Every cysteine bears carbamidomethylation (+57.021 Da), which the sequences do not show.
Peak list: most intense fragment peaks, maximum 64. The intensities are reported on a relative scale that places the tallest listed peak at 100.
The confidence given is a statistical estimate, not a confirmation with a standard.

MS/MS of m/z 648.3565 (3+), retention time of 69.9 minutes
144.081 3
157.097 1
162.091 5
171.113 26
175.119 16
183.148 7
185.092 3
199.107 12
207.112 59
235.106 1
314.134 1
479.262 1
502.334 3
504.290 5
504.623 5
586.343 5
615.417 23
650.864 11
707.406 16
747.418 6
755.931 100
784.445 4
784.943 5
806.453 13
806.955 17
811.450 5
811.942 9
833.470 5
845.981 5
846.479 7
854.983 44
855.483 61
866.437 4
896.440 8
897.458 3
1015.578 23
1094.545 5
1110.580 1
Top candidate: SFPTPLERPSTDLTLLR
Chance of being right: 99%
Formula: C87H143N23O27
Precursor error: -2.4 ppm
Matched intensity: 85%
Bond coverage: 10 of 16
Measured neutral mass: 1942.048 Da
Stretches of unproven order: S1-F2, P9-D12, T14-L16
Peak annotations:
int. PS-CO	157.097
int. PT-CO	171.113
y1	175.119
int. PS	185.092
int. PT	199.107
a2	207.112
b2	235.106
y4	502.334
y10 2+	586.343
y5	615.417
y11 2+	650.864
y12 2+	707.406
y13-NH3 2+	747.418
y13 2+	755.931
y14 2+	806.453
y14 2+ iso1	806.955
y15-H2O 2+	845.981
y15-H2O 2+ iso1	846.479
y15 2+	854.983
y15 2+ iso1	855.483
y9	1015.578

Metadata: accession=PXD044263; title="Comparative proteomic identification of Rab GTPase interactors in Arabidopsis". Sample origin: Arabidopsis thaliana. Sample details: strain: Col-0; material: roots; treatment: naphthyl acetic acid; dose: 5 µM; time: 3 days after treatment (17 days growth); medium: 0.3x Murashige and Skoog, 1% sucrose, liquid; extract: anti-GFP co-immunoprecipitation of crosslinked microsomes. The digesting enzyme was trypsin. Instrument | Q Exactive.